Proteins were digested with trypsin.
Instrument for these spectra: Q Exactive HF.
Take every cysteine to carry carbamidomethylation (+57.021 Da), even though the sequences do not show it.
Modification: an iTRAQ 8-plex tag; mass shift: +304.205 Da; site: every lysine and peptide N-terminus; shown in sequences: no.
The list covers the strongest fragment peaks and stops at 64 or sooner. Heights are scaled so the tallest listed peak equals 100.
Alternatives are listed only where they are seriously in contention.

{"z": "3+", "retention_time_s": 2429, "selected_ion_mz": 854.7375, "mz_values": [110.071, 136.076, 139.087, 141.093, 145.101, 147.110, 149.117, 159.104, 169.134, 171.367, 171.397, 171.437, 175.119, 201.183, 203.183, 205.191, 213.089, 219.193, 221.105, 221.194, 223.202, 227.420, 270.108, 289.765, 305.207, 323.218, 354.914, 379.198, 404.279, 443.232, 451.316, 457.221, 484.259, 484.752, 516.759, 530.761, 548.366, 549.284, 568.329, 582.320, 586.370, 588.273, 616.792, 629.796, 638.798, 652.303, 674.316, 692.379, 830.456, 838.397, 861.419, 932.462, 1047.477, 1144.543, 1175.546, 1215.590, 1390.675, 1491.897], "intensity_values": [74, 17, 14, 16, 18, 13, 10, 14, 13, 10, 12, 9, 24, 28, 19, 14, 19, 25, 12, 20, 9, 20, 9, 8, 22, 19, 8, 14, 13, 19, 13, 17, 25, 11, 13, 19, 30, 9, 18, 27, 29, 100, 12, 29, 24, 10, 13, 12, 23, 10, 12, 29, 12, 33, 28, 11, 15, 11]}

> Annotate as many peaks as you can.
{"imm Y": 136.076, "y1": 175.119, "b4(2+)": 457.221, "b5(2+)": 530.761, "y5": 586.370, "b6(2+)": 588.273, "b7-18(2+)": 629.796, "b7(2+)": 638.798, "b8(2+)": 674.316, "y7": 861.419, "y8": 932.462, "y9": 1047.477, "y10": 1144.543, "b6": 1175.546, "y11": 1215.590}

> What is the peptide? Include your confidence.
1) RECYFDTAAPDACDNILAR: 0.99